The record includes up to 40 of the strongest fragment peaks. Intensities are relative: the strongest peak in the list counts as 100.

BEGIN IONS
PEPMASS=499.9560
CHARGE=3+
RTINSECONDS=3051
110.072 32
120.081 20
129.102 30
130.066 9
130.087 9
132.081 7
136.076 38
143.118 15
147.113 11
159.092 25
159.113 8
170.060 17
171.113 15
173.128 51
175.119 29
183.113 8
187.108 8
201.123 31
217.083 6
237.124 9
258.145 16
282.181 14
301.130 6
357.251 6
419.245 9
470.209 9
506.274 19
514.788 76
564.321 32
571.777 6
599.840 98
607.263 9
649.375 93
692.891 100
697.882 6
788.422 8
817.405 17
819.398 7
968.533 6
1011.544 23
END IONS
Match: LSVAVPQRVELMR
Probability: 0.99
Formula: C65H116N20O18S
Precursor error: -2.4 ppm
Share of listed intensity explained: 69%
Backbone bonds with an ion: 7 of 12
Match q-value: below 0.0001
Protein match: Titin (Ttn, A2ASS6)
Residues: 10356-10368
Residues whose order the peaks leave open: P6-E10, L11-M12
Ions assigned: 143.12 is int. VA-CO, 159.11 is int. SV-CO, 171.11 is int. VA, 173.13 is a2, 175.12 is y1, 183.11 is b2-H2O, 187.11 is int. SV, 201.12 is b2, 258.15 is int. SVA, 282.18 is b3-H2O, 419.25 is y3, 506.27 is y8-NH3++, 514.79 is y8++, 564.32 is y9++, 599.84 is y10++, 649.38 is y11++, 692.89 is y12++, 1011.54 is y8-NH3

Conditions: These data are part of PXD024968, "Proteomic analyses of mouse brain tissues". In terms of species, the sample is from Mus musculus. Proteolysis was carried out with trypsin. Measured on Q Exactive HF (HCD).